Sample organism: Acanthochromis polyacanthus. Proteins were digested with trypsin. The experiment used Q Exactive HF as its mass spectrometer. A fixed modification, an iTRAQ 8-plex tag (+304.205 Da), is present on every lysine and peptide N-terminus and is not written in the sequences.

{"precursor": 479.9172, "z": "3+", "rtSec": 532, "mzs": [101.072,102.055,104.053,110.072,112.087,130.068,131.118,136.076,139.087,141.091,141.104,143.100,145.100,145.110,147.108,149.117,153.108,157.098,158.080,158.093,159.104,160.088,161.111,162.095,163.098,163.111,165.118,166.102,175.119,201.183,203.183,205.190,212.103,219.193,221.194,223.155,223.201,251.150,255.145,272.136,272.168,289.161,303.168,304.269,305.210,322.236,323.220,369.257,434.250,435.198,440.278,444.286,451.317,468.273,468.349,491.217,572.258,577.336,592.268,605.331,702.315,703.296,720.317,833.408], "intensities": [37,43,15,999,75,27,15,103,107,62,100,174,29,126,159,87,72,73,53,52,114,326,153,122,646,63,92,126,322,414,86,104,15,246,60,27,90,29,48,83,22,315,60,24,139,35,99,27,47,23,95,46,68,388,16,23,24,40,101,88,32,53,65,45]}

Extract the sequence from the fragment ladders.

Precursor m/z 479.9172, charge 3+, neutral mass 1436.730 Da.

y series | from C-terminus | start H2O + H+ (19.018):
y1 175.119: +156.101 = R
y2 289.161: +114.042 = N
y4 491.217: +202.056 = a gap, perhaps D + S
y5 592.268: +101.051 = T
y6 720.317: +128.049 = Q
y7 833.408: +113.091 = L/I
From the last y ion to the whole peptide (MH+): 604.33 = a gap, perhaps H + Y, or N + W, after taking off the terminal +304.21

b ions read from the N-terminal end; the starting point is a proton (1.007):
b1 468.273: +467.266 = Y with the terminal +304.21
b2 605.331: +137.058 = H

Partial sequence: YHLQT<202.056>NR. I and L are not distinguished.

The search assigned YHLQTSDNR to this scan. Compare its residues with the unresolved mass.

Gap 202.056 -> SD (202.059)
Whole peptide: calculated 1436.731 Da, measured 1436.730.

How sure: 0.99
Assignments: 110.07 [immonium H] | 468.27 [b1] | 175.12 [y1] | 289.16 [y2] | 305.21 [whole tag] | 136.08 [immonium Y] | 592.27 [y5] | 440.28 [a1] | 605.33 [b2] | 272.14 [y2-NH3] | 112.09 [immonium R-NH3] | 720.32 [y6] | 303.17 [b2(2+)] | 703.30 [y6-NH3] | 158.09 [y1-NH3] | 833.41 [y7] | 577.34 [a2] | 101.07 [immonium Q] | 702.32 [y6-H2O] | 491.22 [y4]